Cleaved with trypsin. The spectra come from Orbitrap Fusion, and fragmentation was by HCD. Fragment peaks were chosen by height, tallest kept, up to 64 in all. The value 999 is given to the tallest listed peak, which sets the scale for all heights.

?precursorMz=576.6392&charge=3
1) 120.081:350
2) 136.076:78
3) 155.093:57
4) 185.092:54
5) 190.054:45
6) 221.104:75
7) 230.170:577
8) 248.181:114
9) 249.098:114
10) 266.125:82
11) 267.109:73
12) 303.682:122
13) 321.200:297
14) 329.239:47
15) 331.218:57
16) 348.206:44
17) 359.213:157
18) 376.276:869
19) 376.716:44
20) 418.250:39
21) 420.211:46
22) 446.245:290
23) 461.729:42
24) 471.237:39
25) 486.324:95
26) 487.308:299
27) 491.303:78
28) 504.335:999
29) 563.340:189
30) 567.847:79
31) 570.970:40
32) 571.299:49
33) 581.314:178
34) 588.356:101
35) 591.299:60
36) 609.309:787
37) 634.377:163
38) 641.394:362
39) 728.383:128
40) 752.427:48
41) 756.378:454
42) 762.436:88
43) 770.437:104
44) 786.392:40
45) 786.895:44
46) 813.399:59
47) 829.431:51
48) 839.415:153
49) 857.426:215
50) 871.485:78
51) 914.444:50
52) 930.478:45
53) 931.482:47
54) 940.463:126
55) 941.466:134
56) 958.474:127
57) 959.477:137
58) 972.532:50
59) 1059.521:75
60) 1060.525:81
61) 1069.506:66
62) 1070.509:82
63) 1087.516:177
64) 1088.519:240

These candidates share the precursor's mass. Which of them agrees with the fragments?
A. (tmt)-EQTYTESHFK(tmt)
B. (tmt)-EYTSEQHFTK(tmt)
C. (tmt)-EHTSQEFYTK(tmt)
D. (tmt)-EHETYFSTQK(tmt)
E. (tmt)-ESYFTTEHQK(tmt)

Option E, (tmt)-ESYFTTEHQK(tmt). Ion types: b and y; matched: 2 for A, 3 for B, 5 for C, 3 for D and 14 for E.

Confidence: 99%
Explained peaks: 120.081 -> immonium F; 136.076 -> immonium Y; 230.170 -> cleaved tag; 249.098 -> EH-H2O internal; 266.125 -> HQ internal; 267.109 -> EH internal; 321.200 -> y3 2+; 331.218 -> a1; 359.213 -> b1; 376.276 -> y1; 376.716 -> y4-H2O 2+; 418.250 -> a2; 446.245 -> b2; 486.324 -> y2-H2O; 487.308 -> y2-NH3; 504.335 -> y2; 581.314 -> a3; 591.299 -> b3-H2O; 609.309 -> b3; 641.394 -> y3; 728.383 -> a4; 752.427 -> y4-H2O; 756.378 -> b4; 770.437 -> y4; 829.431 -> a5; 839.415 -> b5-H2O; 857.426 -> b5; 871.485 -> y5; 930.478 -> a6; 931.482 -> a6 M+1; 940.463 -> b6-H2O; 941.466 -> b6-H2O M+1; 958.474 -> b6; 959.477 -> b6 M+1; 972.532 -> y6; 1059.521 -> a7; 1060.525 -> a7 M+1; 1069.506 -> b7-H2O; 1070.509 -> b7-H2O M+1; 1087.516 -> b7; 1088.519 -> b7 M+1